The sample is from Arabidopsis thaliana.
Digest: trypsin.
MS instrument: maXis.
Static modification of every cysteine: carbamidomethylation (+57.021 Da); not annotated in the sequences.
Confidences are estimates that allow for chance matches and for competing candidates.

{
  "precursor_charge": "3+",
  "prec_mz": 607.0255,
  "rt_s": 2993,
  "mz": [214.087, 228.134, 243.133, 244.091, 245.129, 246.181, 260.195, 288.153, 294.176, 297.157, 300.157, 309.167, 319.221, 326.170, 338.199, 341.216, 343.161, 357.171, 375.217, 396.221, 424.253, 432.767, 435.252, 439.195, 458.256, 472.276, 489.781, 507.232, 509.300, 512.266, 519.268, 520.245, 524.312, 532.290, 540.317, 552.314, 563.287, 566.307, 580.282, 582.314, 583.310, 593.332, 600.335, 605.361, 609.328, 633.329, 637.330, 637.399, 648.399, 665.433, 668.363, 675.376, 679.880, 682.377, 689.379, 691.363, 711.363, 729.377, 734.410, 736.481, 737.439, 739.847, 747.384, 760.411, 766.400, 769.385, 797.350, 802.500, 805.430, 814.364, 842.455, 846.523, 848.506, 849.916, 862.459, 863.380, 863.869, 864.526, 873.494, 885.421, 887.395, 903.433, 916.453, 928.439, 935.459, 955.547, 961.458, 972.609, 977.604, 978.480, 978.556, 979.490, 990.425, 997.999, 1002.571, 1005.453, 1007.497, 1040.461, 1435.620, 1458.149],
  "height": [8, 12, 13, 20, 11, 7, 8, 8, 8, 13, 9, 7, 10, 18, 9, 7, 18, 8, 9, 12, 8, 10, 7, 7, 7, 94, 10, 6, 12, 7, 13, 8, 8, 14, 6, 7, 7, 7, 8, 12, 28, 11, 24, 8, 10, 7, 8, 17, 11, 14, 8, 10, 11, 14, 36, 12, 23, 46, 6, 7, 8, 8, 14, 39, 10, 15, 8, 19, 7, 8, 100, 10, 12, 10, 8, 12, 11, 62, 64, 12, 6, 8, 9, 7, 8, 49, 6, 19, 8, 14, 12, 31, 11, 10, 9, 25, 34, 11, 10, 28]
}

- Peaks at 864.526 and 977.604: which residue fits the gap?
  It works out to 113.078, which fits leucine or isoleucine (L/I) (residue mass 113.084).

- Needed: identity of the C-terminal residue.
  Lysine, i.e. K.

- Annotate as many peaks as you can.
  y2+ = 246.181; y3+ = 375.217; y4+ = 472.276; y5+ = 600.335; y6+ = 729.377; y7+ = 842.455; y8+ = 955.547; b2+ = 228.134; b3+ = 341.216; b6+ = 665.433; b7+ = 736.481; b8+ = 864.526; b8++ = 432.767; b9+ = 977.604; y5-H2O+ = 582.314; y5-NH3+ = 583.310; y6-H2O+ = 711.363; b6-NH3+ = 648.399; b8-H2O+ = 846.523; b8-NH3++ = 424.253; PEV internal = 326.170; PVAQ internal = 396.221

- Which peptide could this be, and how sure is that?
    LNLKPVAQLLEQPEVK (99%)

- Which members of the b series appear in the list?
  b2, b3, b6, b7, b8 and b9.

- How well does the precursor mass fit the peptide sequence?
  Using the theoretical m/z of 607.0278, one obtains an error of -3.7 ppm.